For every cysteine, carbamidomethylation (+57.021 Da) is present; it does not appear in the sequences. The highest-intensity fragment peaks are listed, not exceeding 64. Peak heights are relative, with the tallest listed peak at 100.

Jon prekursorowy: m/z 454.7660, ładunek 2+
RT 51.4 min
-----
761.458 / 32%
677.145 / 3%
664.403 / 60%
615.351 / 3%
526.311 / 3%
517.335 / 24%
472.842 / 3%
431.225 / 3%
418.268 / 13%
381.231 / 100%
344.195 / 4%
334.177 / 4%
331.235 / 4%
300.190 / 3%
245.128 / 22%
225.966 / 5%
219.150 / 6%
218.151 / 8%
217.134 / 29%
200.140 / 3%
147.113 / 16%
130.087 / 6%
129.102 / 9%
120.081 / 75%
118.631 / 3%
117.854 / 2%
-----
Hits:
1) FPFVSLAK	99%
Mass error: +0.8 ppm
Bonds covered: 7 of 7
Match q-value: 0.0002
Residues the ladder does not order: none
What each peak is: 120.081 -> Imm-F | 129.102 -> y1-H2O | 130.087 -> y1-NH3 | 147.113 -> y1 | 200.140 -> y2-H2O | 217.134 -> a2 | 218.151 -> y2 | 245.128 -> b2 | 331.235 -> y3 | 334.177 -> int(FVS) | 381.231 -> y7^2 | 418.268 -> y4 | 517.335 -> y5 | 615.351 -> int(PFVSLA) | 664.403 -> y6 | 761.458 -> y7

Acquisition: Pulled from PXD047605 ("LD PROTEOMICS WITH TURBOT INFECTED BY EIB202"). This sample is of Scophthalmus maximus origin. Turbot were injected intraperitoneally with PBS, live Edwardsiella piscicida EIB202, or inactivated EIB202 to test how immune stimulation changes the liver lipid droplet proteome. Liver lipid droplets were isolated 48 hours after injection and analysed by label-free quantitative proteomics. Recorded for this sample: material: liver lipid droplets; time: 48 hours post-injection; treatment: PBS injection (control). The protein sample was treated with trypsin for digestion. Setup: Q Exactive HF, HCD.